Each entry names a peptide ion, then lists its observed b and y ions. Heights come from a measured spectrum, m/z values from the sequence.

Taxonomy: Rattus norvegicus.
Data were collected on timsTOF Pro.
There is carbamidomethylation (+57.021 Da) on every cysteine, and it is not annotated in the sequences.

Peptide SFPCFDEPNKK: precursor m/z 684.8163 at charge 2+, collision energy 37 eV
389.251 57 y3
486.303 86 y4
492.191 70 b4
615.346 56 y5
730.373 66 y6
877.441 28 y7
1037.472 100 y8
1134.525 59 y9

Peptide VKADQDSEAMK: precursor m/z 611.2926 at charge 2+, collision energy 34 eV
228.171 23 b2
278.153 33 y2
299.208 11 b3
349.190 31 y3
414.235 18 b4
478.233 13 y4
542.293 13 b5
565.265 22 y5
657.320 22 b6
680.292 17 y6
744.352 15 b7
808.351 16 y7
873.395 14 b8
923.378 27 y8
944.432 30 b9
994.415 100 y9
1075.472 12 b10
1122.510 10 y10

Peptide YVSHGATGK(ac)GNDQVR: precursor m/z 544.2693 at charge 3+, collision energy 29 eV
274.187 20 y2
402.246 12 y3
472.235 23 b9++
487.230 35 b4
517.273 46 y4
544.251 27 b5
615.281 36 b12++
615.289 11 b6
631.316 32 y5
641.318 21 y12++
679.310 9 b13++
684.834 35 y13++
688.337 100 y6
716.336 18 b7
734.369 15 y14++
773.358 8 b8
858.443 18 y7
915.464 12 y8
943.463 20 b9
1000.485 5 b10
1016.512 21 y9
1087.549 5 y10
1144.571 13 y11

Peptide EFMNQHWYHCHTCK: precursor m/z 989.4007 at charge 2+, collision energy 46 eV
408.191 100 y3
705.281 34 y5
787.319 48 b6
842.340 97 y6
1005.403 90 y7
1136.462 38 b8
1191.482 25 y8

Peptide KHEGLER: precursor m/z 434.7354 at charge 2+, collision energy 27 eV
266.161 17 b2
304.162 21 y2
474.267 19 y4
603.310 100 y5
694.352 3 b6
740.369 46 y6

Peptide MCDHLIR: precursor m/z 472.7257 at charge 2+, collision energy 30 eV
288.203 47 y2
292.078 30 b2
401.287 54 y3
407.105 56 b3
538.346 51 y4
653.373 100 y5
657.248 37 b5
770.332 46 b6
813.404 64 y6